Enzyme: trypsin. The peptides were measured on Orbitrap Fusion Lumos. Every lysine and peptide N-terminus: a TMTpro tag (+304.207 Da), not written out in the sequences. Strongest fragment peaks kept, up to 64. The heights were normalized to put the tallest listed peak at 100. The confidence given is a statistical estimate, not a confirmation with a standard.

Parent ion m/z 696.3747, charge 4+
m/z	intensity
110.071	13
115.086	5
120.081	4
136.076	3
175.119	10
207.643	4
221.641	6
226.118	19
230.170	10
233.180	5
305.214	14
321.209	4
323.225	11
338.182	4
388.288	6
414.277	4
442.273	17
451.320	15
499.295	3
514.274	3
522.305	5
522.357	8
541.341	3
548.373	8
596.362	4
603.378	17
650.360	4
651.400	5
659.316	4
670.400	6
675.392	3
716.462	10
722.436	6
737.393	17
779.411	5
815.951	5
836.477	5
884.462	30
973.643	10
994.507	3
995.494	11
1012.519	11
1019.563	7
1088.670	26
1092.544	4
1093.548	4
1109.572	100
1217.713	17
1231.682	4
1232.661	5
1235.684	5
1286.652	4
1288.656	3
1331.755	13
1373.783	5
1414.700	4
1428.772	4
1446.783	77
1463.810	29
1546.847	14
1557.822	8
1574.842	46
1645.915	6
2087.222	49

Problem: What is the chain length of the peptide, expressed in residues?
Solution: 18 residues in total.

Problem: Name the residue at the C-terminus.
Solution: Arginine, written R.

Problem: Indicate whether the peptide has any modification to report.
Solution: None.

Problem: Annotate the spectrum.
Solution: [(175.119, "y1 +R"), (338.182, "y2 +Y"), (522.305, "y4 +AI"), (650.360, "y5 +Q"), (737.393, "y6 +S"), (884.462, "y7 +F"), (1012.519, "y8 +Q"), (1109.572, "y9 +P"), (442.273, "b1 +H"), (221.641, "b1^2"), (541.341, "b2 +V"), (973.643, "b3 +K"), (1088.670, "b4 +D"), (1217.713, "b5 +E"), (1331.755, "b6 +N"), (1446.783, "b7 +D"), (1574.842, "b8 +Q"), (994.507, "y8-H2O"), (995.494, "y8-NH3"), (1092.544, "y9-NH3"), (1428.772, "b7-H2O"), (1557.822, "b8-NH3"), (779.411, "b8-NH3^2"), (414.277, "a1"), (1546.847, "a8"), (226.118, "int(PQ)"), (659.316, "int(PQFSQA)"), (110.071, "imm H"), (120.081, "imm F"), (136.076, "imm Y"), (305.214, "intact tag"), (1093.548, "y9-NH3 13C")]

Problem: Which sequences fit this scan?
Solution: HVKDENDQVPQFSQAIYR
Probability: 0.99

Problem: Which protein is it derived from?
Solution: Cadherin-16 (Cdh16, O88338), residues 117 to 134.